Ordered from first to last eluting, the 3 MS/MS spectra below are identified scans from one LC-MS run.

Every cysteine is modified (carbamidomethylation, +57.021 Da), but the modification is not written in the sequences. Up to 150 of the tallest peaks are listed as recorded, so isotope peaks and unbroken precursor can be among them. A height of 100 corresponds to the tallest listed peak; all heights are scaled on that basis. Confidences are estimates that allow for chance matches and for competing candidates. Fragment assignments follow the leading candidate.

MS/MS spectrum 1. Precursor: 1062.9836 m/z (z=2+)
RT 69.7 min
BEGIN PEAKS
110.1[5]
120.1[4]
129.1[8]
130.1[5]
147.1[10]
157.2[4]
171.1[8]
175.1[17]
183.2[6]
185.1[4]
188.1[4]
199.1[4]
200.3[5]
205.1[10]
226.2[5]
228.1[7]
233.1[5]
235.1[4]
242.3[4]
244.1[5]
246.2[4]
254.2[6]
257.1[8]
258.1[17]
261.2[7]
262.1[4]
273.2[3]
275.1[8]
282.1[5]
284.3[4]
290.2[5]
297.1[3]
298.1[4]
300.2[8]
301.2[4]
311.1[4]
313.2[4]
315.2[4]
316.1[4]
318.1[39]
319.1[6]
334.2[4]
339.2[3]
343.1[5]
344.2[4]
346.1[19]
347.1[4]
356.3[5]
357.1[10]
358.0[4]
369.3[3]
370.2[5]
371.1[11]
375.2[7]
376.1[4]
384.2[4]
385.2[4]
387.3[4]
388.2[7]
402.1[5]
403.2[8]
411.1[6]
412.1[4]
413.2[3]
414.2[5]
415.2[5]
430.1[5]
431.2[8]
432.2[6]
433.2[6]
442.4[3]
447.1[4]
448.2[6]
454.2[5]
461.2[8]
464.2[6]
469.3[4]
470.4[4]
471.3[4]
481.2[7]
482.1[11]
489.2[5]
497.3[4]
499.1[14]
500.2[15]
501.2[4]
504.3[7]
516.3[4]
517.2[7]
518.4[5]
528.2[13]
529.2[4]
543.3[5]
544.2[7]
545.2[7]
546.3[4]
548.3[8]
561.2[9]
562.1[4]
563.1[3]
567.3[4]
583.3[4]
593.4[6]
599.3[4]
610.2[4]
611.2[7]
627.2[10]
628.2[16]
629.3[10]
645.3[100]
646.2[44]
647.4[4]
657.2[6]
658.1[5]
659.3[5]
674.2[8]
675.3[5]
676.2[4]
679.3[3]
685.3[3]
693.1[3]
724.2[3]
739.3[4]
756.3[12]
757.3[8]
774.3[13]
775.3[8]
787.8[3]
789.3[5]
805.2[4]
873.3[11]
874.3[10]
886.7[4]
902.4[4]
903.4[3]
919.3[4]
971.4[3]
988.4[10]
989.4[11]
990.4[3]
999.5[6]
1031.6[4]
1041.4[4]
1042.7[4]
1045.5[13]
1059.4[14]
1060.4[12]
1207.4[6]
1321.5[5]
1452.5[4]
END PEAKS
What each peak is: 147.1 [y1], 275.1 [y2], 346.1 [y3], 461.2 [y4], 548.3 [y5], 645.3 [y6], 774.3 [y7], 873.3 [y8], 988.4 [y9], 1059.4 [y10], 171.1 [b2], 318.1 [b3], 431.2 [b4], 545.2 [b5], 674.2 [b6], 805.2 [b7], 919.3 [b8], 257.1 [y2-H2O], 258.1 [y2-NH3], 627.2 [y6-H2O], 628.2 [y6-NH3], 756.3 [y7-H2O], 971.4 [y9-NH3], 1041.4 [y10-H2O], 300.2 [b3-H2O], 528.2 [b5-NH3], 657.2 [b6-NH3], 403.2 [a4], 517.2 [a5], 120.1 [Imm-F], 529.2 [b5-NH3 isotope], 646.2 [y6 isotope], 775.3 [y7 isotope]
Potential peptides:
  IGM(ox)LNEMNFADVEPSDAQK | 0.99

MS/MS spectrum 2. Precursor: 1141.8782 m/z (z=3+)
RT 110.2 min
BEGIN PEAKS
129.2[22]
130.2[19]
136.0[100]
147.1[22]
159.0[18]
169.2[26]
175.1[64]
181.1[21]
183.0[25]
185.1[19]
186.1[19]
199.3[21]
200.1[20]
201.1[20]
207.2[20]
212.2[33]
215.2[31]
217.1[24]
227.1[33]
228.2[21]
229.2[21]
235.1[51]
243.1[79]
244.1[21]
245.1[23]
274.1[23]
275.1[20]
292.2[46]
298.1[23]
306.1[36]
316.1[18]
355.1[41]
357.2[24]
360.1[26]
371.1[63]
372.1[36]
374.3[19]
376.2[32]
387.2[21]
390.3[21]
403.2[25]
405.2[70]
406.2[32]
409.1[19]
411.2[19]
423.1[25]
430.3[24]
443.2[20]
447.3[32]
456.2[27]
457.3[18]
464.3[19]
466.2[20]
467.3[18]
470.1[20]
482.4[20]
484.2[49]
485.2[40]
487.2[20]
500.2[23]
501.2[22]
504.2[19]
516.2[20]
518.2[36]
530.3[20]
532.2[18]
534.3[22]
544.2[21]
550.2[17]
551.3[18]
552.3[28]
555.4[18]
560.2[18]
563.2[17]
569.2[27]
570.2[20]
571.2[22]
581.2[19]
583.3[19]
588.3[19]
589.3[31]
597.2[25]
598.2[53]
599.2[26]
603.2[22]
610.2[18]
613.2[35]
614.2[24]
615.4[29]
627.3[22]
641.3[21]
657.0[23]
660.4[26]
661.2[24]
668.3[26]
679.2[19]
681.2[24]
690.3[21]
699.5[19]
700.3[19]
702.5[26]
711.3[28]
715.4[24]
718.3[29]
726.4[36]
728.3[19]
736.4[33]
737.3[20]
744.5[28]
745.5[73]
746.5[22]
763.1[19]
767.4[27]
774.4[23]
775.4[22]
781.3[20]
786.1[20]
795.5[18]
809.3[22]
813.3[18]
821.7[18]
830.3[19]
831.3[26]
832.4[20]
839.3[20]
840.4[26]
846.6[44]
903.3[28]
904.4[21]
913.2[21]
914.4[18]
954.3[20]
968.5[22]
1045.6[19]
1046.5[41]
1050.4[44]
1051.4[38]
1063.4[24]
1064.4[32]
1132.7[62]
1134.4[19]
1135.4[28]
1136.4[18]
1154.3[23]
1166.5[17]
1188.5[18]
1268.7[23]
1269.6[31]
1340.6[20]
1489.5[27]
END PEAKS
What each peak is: 175.1 [y1], 306.1 [y2], 405.2 [y3], 518.2 [y4], 589.3 [y5], 660.4 [y6], 774.4 [y7], 1063.4 [y9], 500.2 [b5], 613.2 [b6], 726.4 [b7], 968.5 [b18²⁺], 387.2 [y3-H2O], 136.0 [Imm-Y]
Potential peptides:
  GAPNCLLLSDLPFMAYATPEQACENAAIVMR | 0.99

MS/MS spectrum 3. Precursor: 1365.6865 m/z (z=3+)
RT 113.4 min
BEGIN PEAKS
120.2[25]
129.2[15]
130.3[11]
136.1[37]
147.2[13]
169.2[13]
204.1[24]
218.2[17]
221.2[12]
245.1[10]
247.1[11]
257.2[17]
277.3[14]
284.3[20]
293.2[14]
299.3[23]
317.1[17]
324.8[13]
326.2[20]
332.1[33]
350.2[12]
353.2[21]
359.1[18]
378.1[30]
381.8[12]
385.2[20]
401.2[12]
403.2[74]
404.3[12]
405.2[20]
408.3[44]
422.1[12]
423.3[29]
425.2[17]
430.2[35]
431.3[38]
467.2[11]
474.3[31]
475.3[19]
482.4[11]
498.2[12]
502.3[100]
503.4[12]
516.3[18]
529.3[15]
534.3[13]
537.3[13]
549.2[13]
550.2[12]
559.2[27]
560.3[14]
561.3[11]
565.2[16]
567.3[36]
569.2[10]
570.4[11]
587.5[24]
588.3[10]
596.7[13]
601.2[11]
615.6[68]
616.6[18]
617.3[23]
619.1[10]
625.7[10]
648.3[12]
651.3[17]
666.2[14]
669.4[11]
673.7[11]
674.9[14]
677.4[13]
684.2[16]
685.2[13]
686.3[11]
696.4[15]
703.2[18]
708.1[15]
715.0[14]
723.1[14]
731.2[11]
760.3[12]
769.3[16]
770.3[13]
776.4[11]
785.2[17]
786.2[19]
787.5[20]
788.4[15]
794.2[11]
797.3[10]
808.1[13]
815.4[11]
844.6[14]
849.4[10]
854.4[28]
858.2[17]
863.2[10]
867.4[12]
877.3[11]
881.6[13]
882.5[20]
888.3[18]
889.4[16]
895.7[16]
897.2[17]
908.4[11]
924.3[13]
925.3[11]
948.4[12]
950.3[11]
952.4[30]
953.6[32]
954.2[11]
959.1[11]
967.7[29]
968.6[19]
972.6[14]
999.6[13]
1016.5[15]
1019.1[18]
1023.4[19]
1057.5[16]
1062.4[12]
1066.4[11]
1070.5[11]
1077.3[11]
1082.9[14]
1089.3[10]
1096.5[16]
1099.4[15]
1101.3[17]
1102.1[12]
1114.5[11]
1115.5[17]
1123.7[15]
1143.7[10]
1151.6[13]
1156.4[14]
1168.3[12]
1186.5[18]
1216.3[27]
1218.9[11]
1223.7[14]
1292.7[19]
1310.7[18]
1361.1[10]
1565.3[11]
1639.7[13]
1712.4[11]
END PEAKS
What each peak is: 147.2 [y1], 204.1 [y2], 317.1 [y3], 430.2 [y4], 529.3 [y5], 854.4 [y8], 1292.7 [y12], 1712.4 [y30²⁺], 169.2 [b2], 332.1 [b3], 403.2 [b4], 502.3 [b5], 615.6 [b6], 787.5 [b8], 1223.7 [b22²⁺], 1070.5 [b11-H2O], 474.3 [a5], 120.2 [Imm-F], 136.1 [Imm-Y], 404.3 [b4 isotope], 503.4 [b5 isotope], 616.6 [b6 isotope]
Potential peptides:
  APYAVIGDATEEQHLSLHDNHFDNQPIDLPLDVLLGK | 0.90

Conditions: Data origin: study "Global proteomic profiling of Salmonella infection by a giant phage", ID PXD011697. The biological source of the sample is Salmonella phage SPN3US. Experimental condition: material: cells; medium: M9CA medium with glucose. Protein digestion was performed with trypsin. Source instrument: Orbitrap Fusion Lumos. Fragments were measured at unit resolution, so match them within 0.5 m/z.